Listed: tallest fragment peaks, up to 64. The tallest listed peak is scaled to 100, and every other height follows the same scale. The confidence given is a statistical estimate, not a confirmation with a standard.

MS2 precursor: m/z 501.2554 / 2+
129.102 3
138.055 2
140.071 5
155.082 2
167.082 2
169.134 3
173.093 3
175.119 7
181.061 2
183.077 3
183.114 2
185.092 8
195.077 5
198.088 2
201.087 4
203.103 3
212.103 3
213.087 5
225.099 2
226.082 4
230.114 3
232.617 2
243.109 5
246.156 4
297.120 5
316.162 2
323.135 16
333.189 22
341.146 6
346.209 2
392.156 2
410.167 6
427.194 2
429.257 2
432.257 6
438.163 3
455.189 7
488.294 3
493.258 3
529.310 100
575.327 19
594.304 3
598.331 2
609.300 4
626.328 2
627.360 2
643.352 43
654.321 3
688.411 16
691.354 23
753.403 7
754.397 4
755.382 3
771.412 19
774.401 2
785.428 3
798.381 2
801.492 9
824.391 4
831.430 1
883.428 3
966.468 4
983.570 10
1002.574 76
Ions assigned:
175.119: y1
246.156: y2
333.189: y3
432.257: y4
529.310: y5
643.352: y6
771.412: y7
316.162: y3-NH3
626.328: y6-NH3
753.403: y7-H2O
213.087: b2-H2O
341.146: b3-H2O
455.189: b4-H2O
203.103: a2
212.103: internal NP
230.114: internal TQ
243.109: internal QN
Rank 1: ETQNPVSAR (firm, 99%)
Mods: none
Molecular formula: C40H68N14O16
Calculated mass: 1000.4938 Da
Precursor error: +2.5 ppm
Explained intensity: 46%
Protein's organism: Homo sapiens

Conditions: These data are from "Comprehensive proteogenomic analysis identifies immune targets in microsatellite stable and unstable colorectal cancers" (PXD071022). organism=Homo sapiens. Measurement was carried out with no protease digestion. Mass spectrometer used: Orbitrap Ascend.